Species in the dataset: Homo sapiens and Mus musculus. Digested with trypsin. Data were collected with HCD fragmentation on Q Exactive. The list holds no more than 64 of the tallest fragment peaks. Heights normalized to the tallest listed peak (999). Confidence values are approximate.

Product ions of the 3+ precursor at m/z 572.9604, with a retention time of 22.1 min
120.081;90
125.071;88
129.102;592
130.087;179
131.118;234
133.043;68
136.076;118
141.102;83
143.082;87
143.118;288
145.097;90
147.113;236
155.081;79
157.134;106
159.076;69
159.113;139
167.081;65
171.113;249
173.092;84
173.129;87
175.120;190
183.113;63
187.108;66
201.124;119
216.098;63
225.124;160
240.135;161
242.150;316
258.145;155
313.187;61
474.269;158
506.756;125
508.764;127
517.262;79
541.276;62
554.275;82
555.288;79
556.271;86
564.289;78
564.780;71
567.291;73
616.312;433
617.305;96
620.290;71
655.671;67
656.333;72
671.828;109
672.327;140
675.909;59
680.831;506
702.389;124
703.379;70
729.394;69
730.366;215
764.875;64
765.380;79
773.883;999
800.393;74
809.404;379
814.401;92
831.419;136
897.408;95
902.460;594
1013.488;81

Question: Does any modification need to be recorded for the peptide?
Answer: No modifications to list.

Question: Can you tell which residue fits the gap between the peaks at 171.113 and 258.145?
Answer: The gap is 87.032, which matches serine (S), residue mass 87.032.

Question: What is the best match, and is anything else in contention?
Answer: VASVESQGQEISGNRR
How sure: 99%

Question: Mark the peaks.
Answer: 175.120 y1 +R, 508.764 y9++, 616.312 y11++ +SQ, 680.831 y12++ +E, 730.366 y13++ +V, 773.883 y14++ +S, 809.404 y15++ +A, 171.113 b2 +VA, 258.145 b3 +S, 671.828 y12-H2O++, 764.875 y14-H2O++, 800.393 y15-H2O++, 240.135 b3-H2O, 143.118 a2, 567.291 precursor-NH3+++, 159.076 int. AS, 159.113 int. SV-CO, 173.129 int. IS-CO, 183.113 int. IS-H2O, 187.108 int. SV, 201.124 int. IS, 216.098 int. SQ, 672.327 y12-H2O++ iso1, 765.380 y14-H2O++ iso1

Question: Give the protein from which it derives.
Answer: Myomegalin (PDE4DIP, Q5VU43, Homo sapiens), residues 841 to 856.

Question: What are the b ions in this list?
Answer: b2 and b3.